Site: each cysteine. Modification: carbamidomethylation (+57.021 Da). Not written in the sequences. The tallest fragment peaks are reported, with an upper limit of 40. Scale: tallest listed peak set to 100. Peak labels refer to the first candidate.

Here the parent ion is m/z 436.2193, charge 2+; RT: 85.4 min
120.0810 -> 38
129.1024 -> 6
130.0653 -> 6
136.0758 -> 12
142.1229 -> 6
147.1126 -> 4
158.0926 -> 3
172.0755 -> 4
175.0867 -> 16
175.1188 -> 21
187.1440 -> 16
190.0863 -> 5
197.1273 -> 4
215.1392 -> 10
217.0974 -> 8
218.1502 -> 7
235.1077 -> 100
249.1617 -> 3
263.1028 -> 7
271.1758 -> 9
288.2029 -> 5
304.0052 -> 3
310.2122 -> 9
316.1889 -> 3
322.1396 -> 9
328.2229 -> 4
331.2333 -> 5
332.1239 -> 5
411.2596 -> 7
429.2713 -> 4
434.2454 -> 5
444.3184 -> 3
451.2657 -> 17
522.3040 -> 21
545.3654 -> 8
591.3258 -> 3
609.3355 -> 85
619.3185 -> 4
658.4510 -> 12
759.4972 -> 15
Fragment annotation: 120.08 -> immonium F | 136.08 -> immonium Y | 158.09 -> y1-NH3 | 175.12 -> y1 | 235.11 -> a2 | 263.10 -> b2 | 271.18 -> y2-NH3 | 288.20 -> y2 | 322.14 -> a3 | 332.12 -> b3-H2O | 451.27 -> y3 | 522.30 -> y4 | 591.33 -> y5-H2O | 609.34 -> y5
Proposed peptides:
1) DFSAYLR - high
Chemical formula: C40H58N10O12 | Calculated mass: 870.4236 Da | Mass error: +0.5 ppm | Explained intensity: 65% | Bonds covered: 5 of 6 | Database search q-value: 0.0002 | Observed mass: 870.424 Da | Stretches of unproven order: D1-F2
Apparently also in the isolation window: ITLTLIAK (2+, m/z 436.79): 147.11 -> y1 | 215.14 -> b2 | 218.15 -> y2 | 328.22 -> b3 | 331.23 -> y3 | 429.27 -> b4 | 444.32 -> y4 | 545.37 -> y5 | 658.45 -> y6 | 759.50 -> y7

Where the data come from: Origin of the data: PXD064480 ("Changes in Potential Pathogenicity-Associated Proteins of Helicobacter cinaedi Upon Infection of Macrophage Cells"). The sample originates from Helicobacter cinaedi CCUG 18818 = ATCC BAA-847. Sample details: strain: ATCC BAA-847. Digested with trypsin. MS/MS acquired on Q Exactive HF.